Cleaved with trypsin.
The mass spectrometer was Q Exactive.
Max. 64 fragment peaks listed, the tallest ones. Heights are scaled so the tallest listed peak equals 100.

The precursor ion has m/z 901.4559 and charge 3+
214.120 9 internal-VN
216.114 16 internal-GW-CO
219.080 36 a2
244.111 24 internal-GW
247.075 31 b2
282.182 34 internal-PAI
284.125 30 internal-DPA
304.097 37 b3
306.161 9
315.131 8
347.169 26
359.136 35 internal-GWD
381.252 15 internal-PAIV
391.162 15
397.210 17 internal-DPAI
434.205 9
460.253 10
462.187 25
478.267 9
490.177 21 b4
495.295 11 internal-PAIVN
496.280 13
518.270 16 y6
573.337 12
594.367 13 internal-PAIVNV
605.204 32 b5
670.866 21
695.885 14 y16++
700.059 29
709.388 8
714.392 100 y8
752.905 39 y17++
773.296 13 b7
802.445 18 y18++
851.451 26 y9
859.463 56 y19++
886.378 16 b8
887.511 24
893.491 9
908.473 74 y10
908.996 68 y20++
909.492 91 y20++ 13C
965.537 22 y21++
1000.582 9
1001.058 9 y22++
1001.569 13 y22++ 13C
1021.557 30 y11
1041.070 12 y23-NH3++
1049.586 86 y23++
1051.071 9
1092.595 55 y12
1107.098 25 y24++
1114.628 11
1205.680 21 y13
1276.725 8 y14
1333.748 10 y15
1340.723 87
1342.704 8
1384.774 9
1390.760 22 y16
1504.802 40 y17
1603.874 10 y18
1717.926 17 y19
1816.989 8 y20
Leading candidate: DMGWDPAIVNVNGGAIAIGHPVGASGAR, 99%
PTMs: none
Precursor error: +2.4 ppm
Bonds covered: 20 of 27
Precursor neutral mass: 2701.346 Da
Order not fixed by the main ion series: D1-M2, P21-V22, G23-R28
Looks chimeric with: FGADAPENLSQVLIGDR (2+), giving y3 347.169, b4 391.162, y4 460.253, y5 573.337, y9 1000.582, y10 1114.628, y12 1340.723